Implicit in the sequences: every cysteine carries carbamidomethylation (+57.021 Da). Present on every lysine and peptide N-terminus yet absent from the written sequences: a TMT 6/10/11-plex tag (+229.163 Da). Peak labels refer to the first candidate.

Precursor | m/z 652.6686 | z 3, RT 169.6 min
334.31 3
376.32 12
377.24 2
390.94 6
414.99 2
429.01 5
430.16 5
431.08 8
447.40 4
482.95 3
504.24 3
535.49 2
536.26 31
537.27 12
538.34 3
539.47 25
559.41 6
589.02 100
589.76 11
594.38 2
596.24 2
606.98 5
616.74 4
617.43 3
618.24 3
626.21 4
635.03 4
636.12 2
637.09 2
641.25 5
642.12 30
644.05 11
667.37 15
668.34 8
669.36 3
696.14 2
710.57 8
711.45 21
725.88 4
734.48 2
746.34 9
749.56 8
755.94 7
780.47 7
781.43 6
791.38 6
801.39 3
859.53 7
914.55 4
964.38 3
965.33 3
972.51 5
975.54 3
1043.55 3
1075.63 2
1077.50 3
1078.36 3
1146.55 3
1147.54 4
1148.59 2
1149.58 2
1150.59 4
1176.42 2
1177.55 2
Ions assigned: b8++ = 589.02 | y2+ = 536.26 | b7++ = 539.47 | y3+ = 667.37 | y2+ isotope = 537.27 | y1+ = 376.32 | y3+ isotope = 668.34 | y4+ = 780.47 | b6+ = 964.38 | b7+ = 1077.50 | b6+ isotope = 965.33 | y1+ isotope = 377.24
Best hit: DDM[+15.9949]DLELVLMCK, high, 99%
PTMs: oxidation on M3 | Formula: C77[13C]8H144N16[15N]2O27S3 | Calculated mass: 1954.9820 Da | Precursor error: +1.0 ppm | Intensity explained: 46% | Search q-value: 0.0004 | From protein: Spermatid perinuclear RNA-binding protein (STRBP, Q96SI9) | Residues: 99-110 | Order taken from the database: D1-E6

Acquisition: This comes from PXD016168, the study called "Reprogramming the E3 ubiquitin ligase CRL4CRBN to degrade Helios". Sampled organism(s): Homo sapiens. Sample details: run type: fraction series; strain: Jurkat; material: cells; health: T-cell acute lymphoblastic leukemia cell line; time: 4 hours; tmt channels: vehicle (DMSO) x3, ALV1 1 µM, ALV2 1 µM; fraction: 2. Cleaved with trypsin. MS instrument: Orbitrap Fusion Lumos | fragmentation: CID. Fragment m/z values are accurate only to about 0.5.